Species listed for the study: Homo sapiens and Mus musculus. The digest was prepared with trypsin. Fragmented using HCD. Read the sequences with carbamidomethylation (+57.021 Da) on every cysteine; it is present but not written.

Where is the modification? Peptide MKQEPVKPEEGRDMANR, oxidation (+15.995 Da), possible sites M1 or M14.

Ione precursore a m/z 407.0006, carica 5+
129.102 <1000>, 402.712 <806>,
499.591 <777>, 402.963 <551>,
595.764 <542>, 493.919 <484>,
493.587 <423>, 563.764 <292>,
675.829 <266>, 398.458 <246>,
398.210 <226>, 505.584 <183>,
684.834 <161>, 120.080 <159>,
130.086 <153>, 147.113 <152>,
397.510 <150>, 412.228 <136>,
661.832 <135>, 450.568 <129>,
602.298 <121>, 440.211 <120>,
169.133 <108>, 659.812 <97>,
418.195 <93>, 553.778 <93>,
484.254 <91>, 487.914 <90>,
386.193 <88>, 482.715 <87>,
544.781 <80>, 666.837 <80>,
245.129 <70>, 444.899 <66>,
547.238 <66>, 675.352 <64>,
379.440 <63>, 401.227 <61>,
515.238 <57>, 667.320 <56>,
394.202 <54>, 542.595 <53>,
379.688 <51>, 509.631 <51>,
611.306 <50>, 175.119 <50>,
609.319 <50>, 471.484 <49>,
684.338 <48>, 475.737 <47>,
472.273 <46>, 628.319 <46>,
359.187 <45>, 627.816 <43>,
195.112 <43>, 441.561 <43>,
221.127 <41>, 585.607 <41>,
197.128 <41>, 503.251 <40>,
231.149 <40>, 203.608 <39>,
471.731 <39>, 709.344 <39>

The location is M14: MKQEPVKPEEGRDM[+15.9949]ANR. With the modification on M14 there is a fit to y10+++ at 397.510, y13+++ at 505.584 and y10++ at 595.764; with it on M1 there is not.

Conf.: firm
Labelled peaks: 175.119 y1; 394.202 p-CH4SO^5; 397.510 y10+++; 412.228 b7-H2O++; 418.195 y7++; 440.211 y11+++; 482.715 y8++; 505.584 y13+++; 515.238 y9-CH4SO++; 547.238 y9++; 563.764 y10-CH4SO++; 595.764 y10++; 627.816 y11-CH4SO++; 628.319 y11-CH4SO++ iso1; 659.812 y11++; 709.344 y12++